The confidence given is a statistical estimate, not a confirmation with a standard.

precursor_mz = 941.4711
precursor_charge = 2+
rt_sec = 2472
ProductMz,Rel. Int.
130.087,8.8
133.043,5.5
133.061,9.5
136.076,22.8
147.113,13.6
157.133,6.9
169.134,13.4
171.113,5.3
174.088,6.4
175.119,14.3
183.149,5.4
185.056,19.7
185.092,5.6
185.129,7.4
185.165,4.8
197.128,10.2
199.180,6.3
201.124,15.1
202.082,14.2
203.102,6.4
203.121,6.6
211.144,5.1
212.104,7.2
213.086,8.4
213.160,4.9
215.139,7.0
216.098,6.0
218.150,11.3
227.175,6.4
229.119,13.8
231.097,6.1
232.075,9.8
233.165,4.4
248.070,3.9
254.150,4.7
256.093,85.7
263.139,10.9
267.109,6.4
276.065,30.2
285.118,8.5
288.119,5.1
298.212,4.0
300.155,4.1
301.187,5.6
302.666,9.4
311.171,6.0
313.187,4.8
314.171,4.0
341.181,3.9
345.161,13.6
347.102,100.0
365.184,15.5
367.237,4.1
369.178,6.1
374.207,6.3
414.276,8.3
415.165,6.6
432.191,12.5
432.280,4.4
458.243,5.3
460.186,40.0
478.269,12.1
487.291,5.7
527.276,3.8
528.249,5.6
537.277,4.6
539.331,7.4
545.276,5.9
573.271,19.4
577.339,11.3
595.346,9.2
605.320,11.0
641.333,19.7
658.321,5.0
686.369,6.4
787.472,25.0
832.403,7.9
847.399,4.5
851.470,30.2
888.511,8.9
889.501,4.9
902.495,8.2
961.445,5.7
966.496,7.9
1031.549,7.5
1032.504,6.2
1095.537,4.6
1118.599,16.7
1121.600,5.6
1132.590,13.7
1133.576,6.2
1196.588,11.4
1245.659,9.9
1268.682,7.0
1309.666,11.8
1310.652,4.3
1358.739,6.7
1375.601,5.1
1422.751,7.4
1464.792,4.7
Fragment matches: 130.087 is y1-NH3, 133.043 is C(cam) immonium, 136.076 is Y immonium, 147.113 is y1, 201.124 is y2-NH3, 218.150 is y2, 248.070 is a2, 276.065 is b2, 298.212 is internal AIL, 301.187 is y3-CH4SO, 345.161 is internal C(cam)AI, 347.102 is b3, 365.184 is y3, 374.207 is internal PIY, 432.191 is a4, 458.243 is internal C(cam)AIL, 460.186 is b4, 478.269 is y4, 487.291 is internal PIYL, 537.277 is internal IYLM(ox), 545.276 is a5, 573.271 is b5, 641.333 is y5, 787.472 is y7-CH4SO, 851.470 is y7, 902.495 is y8-CH4SO, 966.496 is y8, 1095.537 is y9, 1132.590 is y10-CH4SO, 1196.588 is y10, 1309.666 is y11, 1422.751 is y12
Match: DC(cam)AILLTEDPIYLM(ox)AK
ID confidence: secure, 99%
Lower-ranked matches: none found
Chemical formula: C83H136N18O27S2
Bond coverage: 13 of 15
Protein's organism: Echinococcus multilocularis
Neutral mass: 1880.928 Da
Order not shown by the fragments: D1-C2, P10-I11

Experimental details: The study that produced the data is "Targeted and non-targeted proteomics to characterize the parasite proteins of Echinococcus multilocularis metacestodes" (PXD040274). The biological material was derived from Echinococcus multilocularis. Experimental condition: material: metacestode vesicle tissue; method: nanoLC C18, Q Exactive, data-dependent label-free. Digested with trypsin. Method used for fragmentation: HCD.